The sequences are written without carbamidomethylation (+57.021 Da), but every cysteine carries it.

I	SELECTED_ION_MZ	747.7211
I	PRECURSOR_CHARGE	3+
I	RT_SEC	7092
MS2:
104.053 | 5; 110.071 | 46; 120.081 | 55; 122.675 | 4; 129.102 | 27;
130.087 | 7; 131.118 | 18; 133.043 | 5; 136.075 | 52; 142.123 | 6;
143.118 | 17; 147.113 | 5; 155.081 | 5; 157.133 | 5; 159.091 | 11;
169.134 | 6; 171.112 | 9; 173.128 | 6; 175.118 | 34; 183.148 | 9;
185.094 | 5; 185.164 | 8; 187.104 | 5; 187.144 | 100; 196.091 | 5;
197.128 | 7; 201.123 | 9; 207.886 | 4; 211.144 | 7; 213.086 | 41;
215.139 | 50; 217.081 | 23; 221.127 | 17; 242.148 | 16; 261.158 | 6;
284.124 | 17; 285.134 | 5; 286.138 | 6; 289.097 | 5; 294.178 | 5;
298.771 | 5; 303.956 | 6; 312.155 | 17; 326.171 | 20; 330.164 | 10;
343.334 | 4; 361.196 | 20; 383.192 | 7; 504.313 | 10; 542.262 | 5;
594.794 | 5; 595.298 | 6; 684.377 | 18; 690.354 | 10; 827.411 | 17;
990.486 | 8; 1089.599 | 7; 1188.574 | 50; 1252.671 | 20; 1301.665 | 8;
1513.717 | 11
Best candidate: TILSELAPDLPTYHSLEWR
Confidence in the match: very high
Elemental formula: C103H157N25O31 | Monoisotopic mass: 2240.1477 Da | Precursor mass error: -2.8 ppm | Matched intensity: 63% | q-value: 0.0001 | Taxon: Felis catus | Precursor neutral mass: 2240.141 Da | Order not fixed by the main ion series: T1-I2, L3-A7, P8-D9, P11-T12, S15-E17
Annotation: 175.118 [y1]; 361.196 [y2]; 690.354 [y5]; 827.411 [y6]; 990.486 [y7]; 1188.574 [y9]; 594.794 [y9^2+]; 1301.665 [y10]; 1513.717 [y12]; 215.139 [b2]; 197.128 [b2-H2O]; 187.144 [a2]; 173.128 [LS-CO internal]; 183.148 [LP-CO internal]; 201.123 [LS internal]; 211.144 [LP internal]; 213.086 [PD internal]; 217.081 [SE internal]; 284.124 [APD internal]; 312.155 [LSE-H2O internal]; 326.171 [PDL internal]; 330.164 [LSE internal]; 110.071 [imm H]; 136.075 [imm Y]; 159.091 [imm W]; 595.298 [y9^2+ isotope]

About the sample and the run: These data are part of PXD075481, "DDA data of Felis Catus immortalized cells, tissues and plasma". Taxon: Felis catus. Sample conditions: material: brain tissue; health: healthy. Protein cleavage by trypsin. Which instrument and fragmentation? Q Exactive HF and HCD.